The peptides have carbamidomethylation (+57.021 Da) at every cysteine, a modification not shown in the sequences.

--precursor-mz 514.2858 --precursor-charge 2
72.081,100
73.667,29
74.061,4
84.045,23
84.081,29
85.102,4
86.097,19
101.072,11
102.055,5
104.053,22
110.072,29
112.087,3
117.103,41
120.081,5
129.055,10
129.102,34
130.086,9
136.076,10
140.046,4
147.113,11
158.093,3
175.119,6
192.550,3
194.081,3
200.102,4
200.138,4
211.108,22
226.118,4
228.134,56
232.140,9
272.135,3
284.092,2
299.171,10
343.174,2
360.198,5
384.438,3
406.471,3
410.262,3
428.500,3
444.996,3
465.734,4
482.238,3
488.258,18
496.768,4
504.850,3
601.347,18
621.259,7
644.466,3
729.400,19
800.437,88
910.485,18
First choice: VQAQLQQGR
Estimated probability: 99%
Modified residues: none
Formula: C42H74N16O14
Calculated monoisotopic mass: 1026.5570 Da
Precursor error: +0.0 ppm
Protein's organism: Nematostella vectensis
Measured neutral mass: 1026.557 Da
Residues whose order the peaks leave open: V1-Q2
Identified fragments:
72.081: immonium V
84.045: immonium Q-NH3
86.097: immonium L/I
101.072: immonium Q
112.087: immonium R-NH3
158.093: y1-NH3
175.119: y1
200.102: int QA
200.138: a2
211.108: b2-NH3
228.134: b2
232.140: y2
299.171: b3
343.174: y3-NH3
360.198: y3
488.258: y4
601.347: y5
729.400: y6
800.437: y7

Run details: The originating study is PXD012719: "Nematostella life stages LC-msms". Sample source (organism): Nematostella vectensis. Digestion of the proteins employed trypsin. Spectrometer: Q Exactive. Where isotope peaks gave a fragment's charge, it was converted to its singly charged m/z.